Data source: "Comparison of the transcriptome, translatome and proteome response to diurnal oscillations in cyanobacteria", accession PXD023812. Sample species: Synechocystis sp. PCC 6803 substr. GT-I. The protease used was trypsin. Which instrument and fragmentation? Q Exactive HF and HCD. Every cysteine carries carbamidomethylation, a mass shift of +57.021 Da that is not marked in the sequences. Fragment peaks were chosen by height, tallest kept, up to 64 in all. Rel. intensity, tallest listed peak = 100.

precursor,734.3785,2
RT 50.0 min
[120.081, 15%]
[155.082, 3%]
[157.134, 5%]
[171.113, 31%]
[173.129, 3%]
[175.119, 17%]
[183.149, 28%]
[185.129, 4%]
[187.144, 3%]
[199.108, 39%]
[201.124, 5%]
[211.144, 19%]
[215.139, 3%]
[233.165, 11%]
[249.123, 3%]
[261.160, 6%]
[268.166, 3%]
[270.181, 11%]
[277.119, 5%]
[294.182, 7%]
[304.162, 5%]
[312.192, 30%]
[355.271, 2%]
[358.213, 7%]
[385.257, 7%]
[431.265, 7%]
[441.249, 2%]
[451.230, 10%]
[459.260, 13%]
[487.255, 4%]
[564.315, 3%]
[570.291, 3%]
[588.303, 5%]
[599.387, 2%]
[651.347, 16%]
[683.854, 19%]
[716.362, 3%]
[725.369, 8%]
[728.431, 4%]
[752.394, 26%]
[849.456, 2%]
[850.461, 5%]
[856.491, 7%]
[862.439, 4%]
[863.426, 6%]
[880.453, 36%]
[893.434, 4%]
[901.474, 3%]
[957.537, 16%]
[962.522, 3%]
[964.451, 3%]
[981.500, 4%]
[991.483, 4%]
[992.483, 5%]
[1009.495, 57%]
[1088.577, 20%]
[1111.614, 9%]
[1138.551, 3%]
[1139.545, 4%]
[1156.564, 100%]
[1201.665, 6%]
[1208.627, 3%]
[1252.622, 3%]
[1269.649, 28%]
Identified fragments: 120.081 [immonium F], 171.113 [a2], 173.129 [int(SL-CO)], 175.119 [y1], 183.149 [int(PI-CO)], 199.108 [b2], 201.124 [int(SL)], 211.144 [int(PI)], 233.165 [int(IF-CO)], 249.123 [int(FE-CO)], 261.160 [int(IF)], 277.119 [int(FE)], 294.182 [b3-H2O], 304.162 [y2], 312.192 [b3], 358.213 [int(PIF)], 431.265 [a4], 441.249 [b4-H2O], 451.230 [y3], 459.260 [b4], 487.255 [int(PIFE)], 564.315 [y4], 570.291 [b5-H2O], 588.303 [b5], 651.347 [y5], 683.854 [y11++], 716.362 [b6], 725.369 [precursor-H2O++], 752.394 [y6], 862.439 [y7-H2O], 863.426 [y7-NH3], 880.453 [y7], 991.483 [y8-H2O], 1009.495 [y8], 1138.551 [y9-H2O], 1139.545 [y9-NH3], 1156.564 [y9], 1252.622 [y10-NH3], 1269.649 [y10]
Rank 1: TPIFEQTSLFER (confidence 99%)
PTMs: none | Matched intensity: 81% | Source protein: Histidine--tRNA ligase (hisS, Q55653) | Organism: Synechocystis sp. | Order not fixed by the main ion series: none